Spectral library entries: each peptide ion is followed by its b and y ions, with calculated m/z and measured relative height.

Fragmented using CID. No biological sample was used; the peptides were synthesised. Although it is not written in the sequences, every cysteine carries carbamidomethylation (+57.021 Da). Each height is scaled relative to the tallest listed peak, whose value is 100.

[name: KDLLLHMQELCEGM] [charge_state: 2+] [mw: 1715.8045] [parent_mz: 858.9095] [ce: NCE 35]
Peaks
m/z:244.129, int:2.0, ion:b2+
m/z:336.122, int:2.0, ion:y3+
m/z:357.213, int:9.0, ion:b3+
m/z:470.297, int:11.0, ion:b4+
m/z:490.273, int:2.0, ion:b8++
m/z:496.153, int:19.0, ion:y4+
m/z:554.795, int:2.0, ion:b9++
m/z:583.381, int:33.0, ion:b5+
m/z:609.237, int:10.0, ion:y5+
m/z:611.337, int:10.0, ion:b10++
m/z:691.352, int:39.0, ion:b11++
m/z:720.440, int:40.0, ion:b6+
m/z:738.280, int:8.0, ion:y6+
m/z:755.873, int:100.0, ion:b12++
m/z:784.384, int:63.0, ion:b13++
m/z:794.862, int:2.0, ion:y13++
m/z:851.481, int:20.0, ion:b7+
m/z:866.338, int:3.0, ion:y7+
m/z:979.539, int:26.0, ion:b8+
m/z:997.379, int:19.0, ion:y8+
m/z:1108.582, int:27.0, ion:b9+
m/z:1134.438, int:65.0, ion:y9+
m/z:1221.666, int:53.0, ion:b10+
m/z:1247.522, int:21.0, ion:y10+
m/z:1360.606, int:5.0, ion:y11+
m/z:1381.697, int:12.0, ion:b11+
m/z:1473.690, int:7.0, ion:y12+
m/z:1588.717, int:3.0, ion:y13+
//

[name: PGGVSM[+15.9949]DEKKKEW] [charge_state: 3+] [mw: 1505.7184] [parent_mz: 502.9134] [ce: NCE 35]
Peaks
m/z:155.081, int:2.0, ion:b2+
m/z:212.103, int:3.0, ion:b3+
m/z:311.171, int:4.0, ion:b4+
m/z:359.716, int:3.0, ion:y5++
m/z:424.237, int:9.0, ion:y6++
m/z:459.205, int:1.0, ion:b9++
m/z:462.235, int:2.0, ion:y3+
m/z:481.751, int:11.0, ion:y7++
m/z:555.268, int:4.0, ion:y8++
m/z:587.300, int:1.0, ion:b11++
m/z:590.330, int:3.0, ion:y4+
m/z:598.784, int:39.0, ion:y9++
m/z:648.319, int:11.0, ion:y10++
m/z:651.822, int:2.0, ion:b12++
m/z:660.266, int:6.0, ion:b7+
m/z:676.829, int:100.0, ion:y11++
m/z:705.340, int:4.0, ion:y12++
//

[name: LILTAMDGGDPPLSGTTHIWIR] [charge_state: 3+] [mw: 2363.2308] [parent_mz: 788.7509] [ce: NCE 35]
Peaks
m/z:227.175, int:1.0, ion:b2+
m/z:340.259, int:3.0, ion:b3+
m/z:441.307, int:3.0, ion:b4+
m/z:474.282, int:2.0, ion:y3+
m/z:492.275, int:1.0, ion:y8++
m/z:512.344, int:10.0, ion:b5+
m/z:535.791, int:1.0, ion:y9++
m/z:587.366, int:1.0, ion:y4+
m/z:640.859, int:3.0, ion:y11++
m/z:643.385, int:9.0, ion:b6+
m/z:689.385, int:57.0, ion:y12++
m/z:724.425, int:2.0, ion:y5+
m/z:746.899, int:7.0, ion:y13++
m/z:758.412, int:11.0, ion:b7+
m/z:775.410, int:16.0, ion:y14++
m/z:803.920, int:24.0, ion:y15++
m/z:815.433, int:4.0, ion:b8+
m/z:861.434, int:35.0, ion:y16++
m/z:872.455, int:4.0, ion:b9+
m/z:926.954, int:100.0, ion:y17++
m/z:945.985, int:1.0, ion:b19++
m/z:962.473, int:51.0, ion:y18++
m/z:983.542, int:2.0, ion:y8+
m/z:987.482, int:20.0, ion:b10+
m/z:1012.997, int:64.0, ion:y19++
m/z:1069.539, int:61.0, ion:y20++
m/z:1070.574, int:19.0, ion:y9+
m/z:1095.567, int:1.0, ion:b21++
m/z:1377.764, int:7.0, ion:y12+
//

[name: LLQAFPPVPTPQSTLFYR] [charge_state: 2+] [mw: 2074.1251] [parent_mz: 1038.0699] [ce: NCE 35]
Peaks
m/z:426.271, int:2.0, ion:b4+
m/z:485.251, int:2.0, ion:y3+
m/z:556.790, int:2.0, ion:y9++
m/z:573.340, int:16.0, ion:b5+
m/z:670.392, int:2.0, ion:b6+
m/z:751.904, int:100.0, ion:y13++
m/z:825.438, int:6.0, ion:y14++
m/z:866.513, int:10.0, ion:b8+
m/z:924.986, int:3.0, ion:y16++
m/z:1011.526, int:4.0, ion:y8+
m/z:1064.614, int:1.0, ion:b10+
m/z:1209.626, int:21.0, ion:y10+
m/z:1405.747, int:4.0, ion:y12+
m/z:1502.800, int:58.0, ion:y13+
m/z:1649.869, int:2.0, ion:y14+
//